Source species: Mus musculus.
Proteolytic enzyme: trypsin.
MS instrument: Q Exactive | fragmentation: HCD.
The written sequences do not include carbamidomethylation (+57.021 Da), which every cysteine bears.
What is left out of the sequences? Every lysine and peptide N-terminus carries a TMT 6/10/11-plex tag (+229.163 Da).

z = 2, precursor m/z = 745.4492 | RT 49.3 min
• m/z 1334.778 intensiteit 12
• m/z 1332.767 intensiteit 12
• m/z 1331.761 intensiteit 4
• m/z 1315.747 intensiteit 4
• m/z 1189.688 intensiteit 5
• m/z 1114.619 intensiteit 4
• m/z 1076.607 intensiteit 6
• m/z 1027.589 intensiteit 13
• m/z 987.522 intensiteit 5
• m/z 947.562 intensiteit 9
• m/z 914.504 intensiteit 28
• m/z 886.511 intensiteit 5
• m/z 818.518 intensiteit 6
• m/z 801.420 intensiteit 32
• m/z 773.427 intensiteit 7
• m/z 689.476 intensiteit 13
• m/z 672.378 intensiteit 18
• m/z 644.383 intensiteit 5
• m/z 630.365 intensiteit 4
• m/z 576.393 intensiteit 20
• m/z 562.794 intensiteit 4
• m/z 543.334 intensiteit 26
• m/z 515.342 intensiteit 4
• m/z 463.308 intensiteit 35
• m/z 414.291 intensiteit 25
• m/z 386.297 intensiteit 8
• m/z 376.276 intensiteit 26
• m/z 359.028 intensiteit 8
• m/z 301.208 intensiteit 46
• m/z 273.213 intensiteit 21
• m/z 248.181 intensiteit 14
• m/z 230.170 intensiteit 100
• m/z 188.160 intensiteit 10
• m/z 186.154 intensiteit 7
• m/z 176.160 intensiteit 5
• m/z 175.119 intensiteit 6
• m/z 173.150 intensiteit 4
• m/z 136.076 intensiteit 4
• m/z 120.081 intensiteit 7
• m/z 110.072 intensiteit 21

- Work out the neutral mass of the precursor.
  1488.884 Da; that is (m/z − 1.00728) times 2.

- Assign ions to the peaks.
  230.170 whole tag, 273.213 a1+, 301.208 b1+, 376.276 y1+, 386.297 a2+, 414.291 b2+, 463.308 y2+, 515.342 a3+, 543.334 b3+, 576.393 y3+, 644.383 a4+, 672.378 b4+, 689.476 y4+, 773.427 a5+, 801.420 b5+, 818.518 y5+, 886.511 a6+, 914.504 b6+, 947.562 y6+, 1027.589 b7+, 1076.607 y7+, 1114.619 b8+, 1189.688 y8+

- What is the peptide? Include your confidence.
  1. ALEEELLSK, 0.99

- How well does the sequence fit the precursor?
  The m/z should be 745.4475 in theory, so the error is +2.2 ppm.

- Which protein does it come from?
  A-kinase anchor protein 9 (Akap9, Q70FJ1), residues 874 to 882.

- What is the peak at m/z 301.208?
  At m/z 301.208: b1+, corresponding to the first residue (A), charge 1+.

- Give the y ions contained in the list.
  y1, y2, y3, y4, y5, y6, y7 and y8.